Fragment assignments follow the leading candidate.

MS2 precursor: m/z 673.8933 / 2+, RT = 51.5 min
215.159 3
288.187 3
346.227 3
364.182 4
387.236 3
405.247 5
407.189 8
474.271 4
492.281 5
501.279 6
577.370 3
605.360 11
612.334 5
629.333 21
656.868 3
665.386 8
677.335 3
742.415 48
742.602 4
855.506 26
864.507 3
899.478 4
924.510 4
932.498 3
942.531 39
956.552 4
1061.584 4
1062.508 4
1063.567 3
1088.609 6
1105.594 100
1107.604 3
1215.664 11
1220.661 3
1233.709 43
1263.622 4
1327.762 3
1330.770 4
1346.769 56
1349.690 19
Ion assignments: internal YSI 364.182 | b3-H2O 387.236 | b3 405.247 | b4-H2O 474.271 | b4 492.281 | y4 501.279 | a5 577.370 | b5 605.360 | y5 629.333 | parent-NH3++ 665.386 | y6 742.415 | y7 855.506 | y8-H2O 924.510 | y8 942.531 | b8-H2O 956.552 | y9 1105.594 | y10-H2O 1215.664 | y10 1233.709 | parent 1346.769
Matches: {"LKYSILQQTPR": "99%"}
Formula: C61H103N17O17 | Monoisotopic mass: 1345.7718 Da | Share of listed intensity explained: 81% | From protein: Desmocollin-3 (DSC3, Q14574) | Location: 280-290 | Species: Homo sapiens | Order taken from the database: Q8-R11

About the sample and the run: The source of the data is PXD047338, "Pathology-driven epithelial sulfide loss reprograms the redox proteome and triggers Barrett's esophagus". The sample under study is from Homo sapiens. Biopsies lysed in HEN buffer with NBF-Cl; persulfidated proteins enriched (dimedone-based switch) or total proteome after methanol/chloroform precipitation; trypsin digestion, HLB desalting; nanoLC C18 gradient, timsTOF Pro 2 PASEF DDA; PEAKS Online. Recorded for this sample: material: esophageal biopsy. Protein digestion was performed with trypsin. Instrument | timsTOF Pro 2.